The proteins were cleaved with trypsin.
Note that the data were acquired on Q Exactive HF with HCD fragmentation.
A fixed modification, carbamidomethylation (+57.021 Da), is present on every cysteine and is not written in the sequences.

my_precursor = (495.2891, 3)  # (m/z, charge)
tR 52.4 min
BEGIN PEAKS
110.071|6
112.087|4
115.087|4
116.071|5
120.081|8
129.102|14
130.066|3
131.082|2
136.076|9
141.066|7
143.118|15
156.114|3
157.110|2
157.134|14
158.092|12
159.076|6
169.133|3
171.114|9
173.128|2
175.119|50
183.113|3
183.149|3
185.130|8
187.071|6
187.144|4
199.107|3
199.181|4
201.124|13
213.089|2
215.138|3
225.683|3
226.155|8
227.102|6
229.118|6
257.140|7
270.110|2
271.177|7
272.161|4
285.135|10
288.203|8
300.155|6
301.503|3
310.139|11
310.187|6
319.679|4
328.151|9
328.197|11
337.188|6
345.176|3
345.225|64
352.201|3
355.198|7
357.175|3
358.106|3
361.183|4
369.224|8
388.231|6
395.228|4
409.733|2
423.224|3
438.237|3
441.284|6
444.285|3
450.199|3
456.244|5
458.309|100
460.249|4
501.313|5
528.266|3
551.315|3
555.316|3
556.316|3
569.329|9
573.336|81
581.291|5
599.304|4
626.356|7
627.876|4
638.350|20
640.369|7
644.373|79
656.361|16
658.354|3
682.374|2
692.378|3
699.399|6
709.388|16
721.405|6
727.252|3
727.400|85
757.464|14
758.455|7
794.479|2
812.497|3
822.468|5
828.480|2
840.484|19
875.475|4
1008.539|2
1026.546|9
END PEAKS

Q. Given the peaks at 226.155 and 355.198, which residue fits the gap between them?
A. Difference 129.043, in line with glutamate (E) (residue mass 129.043).

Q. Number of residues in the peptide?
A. The peptide has 14 residues.

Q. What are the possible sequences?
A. KPETLSALADLGIR - 99%

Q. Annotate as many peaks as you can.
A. 175.119: y1, 288.203: y2, 345.225: y3, 458.309: y4, 573.336: y5, 644.373: y6, 757.464: y7, 226.155: b2, 355.198: b3, 456.244: b4, 569.329: b5, 656.361: b6, 727.400: b7, 840.484: b8, 1026.546: b10, 157.110: y1-18, 158.092: y1-17, 271.177: y2-17, 328.197: y3-17, 441.284: y4-17, 626.356: y6-18, 337.188: b3-18, 438.237: b4-18, 551.315: b5-18, 638.350: b6-18, 319.679: b6-18^2, 709.388: b7-18, 822.468: b8-18, 1008.539: b10-18, 699.399: a7, 131.082: internal-SA-28, 141.066: internal-SA-18, 143.118: internal-LG-28, 157.134: internal-AL-28, 159.076: internal-SA, 171.114: internal-LG, 173.128: internal-LS-28, 183.113: internal-LS-18, 185.130: internal-AL, 187.071: internal-AD, 187.144: internal-TL-28, 199.107: internal-PE-28, 201.124: internal-LS, 215.138: internal-TL, 227.102: internal-PE, 229.118: internal-DL, 272.161: internal-LSA, 300.155: internal-LAD, 310.139: internal-PET-18, 328.151: internal-PET, 357.175: internal-ADLG, 528.266: internal-PETLS, 599.304: internal-PETLSA, 112.087: imm(R-17)

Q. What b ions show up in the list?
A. b2, b3, b4, b5, b6, b7, b8 and b10.

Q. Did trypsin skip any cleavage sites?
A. No missed cleavages.

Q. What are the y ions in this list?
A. y1, y2, y3, y4, y5, y6 and y7.

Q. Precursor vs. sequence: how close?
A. m/z calculated: 495.2875. Resulting error: +3.3 ppm.